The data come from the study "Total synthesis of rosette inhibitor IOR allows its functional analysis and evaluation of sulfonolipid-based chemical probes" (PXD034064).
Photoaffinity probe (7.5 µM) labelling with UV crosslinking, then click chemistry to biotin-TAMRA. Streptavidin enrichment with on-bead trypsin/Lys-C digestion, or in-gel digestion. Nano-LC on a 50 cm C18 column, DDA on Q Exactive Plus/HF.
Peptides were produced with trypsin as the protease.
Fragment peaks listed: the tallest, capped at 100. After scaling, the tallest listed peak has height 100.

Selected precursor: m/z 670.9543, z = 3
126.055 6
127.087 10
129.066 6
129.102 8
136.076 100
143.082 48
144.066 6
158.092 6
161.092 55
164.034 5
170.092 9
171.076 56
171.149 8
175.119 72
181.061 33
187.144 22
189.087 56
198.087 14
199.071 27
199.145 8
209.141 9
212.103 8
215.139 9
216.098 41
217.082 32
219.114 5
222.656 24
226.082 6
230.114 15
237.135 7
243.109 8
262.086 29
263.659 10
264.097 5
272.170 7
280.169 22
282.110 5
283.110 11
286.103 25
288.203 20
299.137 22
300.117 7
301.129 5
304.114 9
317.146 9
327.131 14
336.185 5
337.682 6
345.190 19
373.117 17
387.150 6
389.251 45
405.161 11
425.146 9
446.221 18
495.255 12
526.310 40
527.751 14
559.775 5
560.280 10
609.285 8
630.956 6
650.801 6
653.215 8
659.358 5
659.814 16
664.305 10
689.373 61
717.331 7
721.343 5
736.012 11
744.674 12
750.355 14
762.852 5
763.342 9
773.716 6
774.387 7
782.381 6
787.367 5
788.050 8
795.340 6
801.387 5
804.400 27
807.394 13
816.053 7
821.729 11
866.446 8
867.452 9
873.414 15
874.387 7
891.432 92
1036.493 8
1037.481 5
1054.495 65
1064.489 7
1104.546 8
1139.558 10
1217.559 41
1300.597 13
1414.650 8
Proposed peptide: STDTQNM[+15.9949]YYSDYHTIR
Match probability: 99%
Modifications: oxidation on M7
Mass error: -0.7 ppm
Intensity explained: 63%
Cleavages seen: 12 of 15
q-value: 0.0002
Protein: Eukaryotic translation initiation factor 3 subunit L (PTSG_10220, F2UQN3)
Measured neutral mass: 2009.841 Da
What each peak is: immonium Y 136.076 | y1-NH3+ 158.092 | a2+ 161.092 | b2-H2O+ 171.076 | y1+ 175.119 | internal TI-CO 187.144 | b2+ 189.087 | internal TD-H2O 199.071 | internal TQ-H2O 212.103 | internal TI 215.139 | internal TD 217.082 | internal TQ 230.114 | internal QN 243.109 | internal NM[+15.9949] 262.086 | y4++ 263.659 | b3-H2O+ 286.103 | y2+ 288.203 | internal YH 301.129 | b3+ 304.114 | y5-H2O++ 336.185 | y5++ 345.190 | b4-H2O+ 387.150 | y3+ 389.251 | b4+ 405.161 | internal NM[+15.9949]Y 425.146 | y7++ 446.221 | y4+ 526.310 | y8++ 527.751 | y9++ 609.285 | y5+ 689.373 | y6-NH3+ 787.367 | y12-NH3++ 795.340 | y6+ 804.400 | y7-H2O+ 873.414 | y7+ 891.432 | y8-H2O+ 1036.493 | y8+ 1054.495 | y9+ 1217.559 | y10-CH4SO+ 1300.597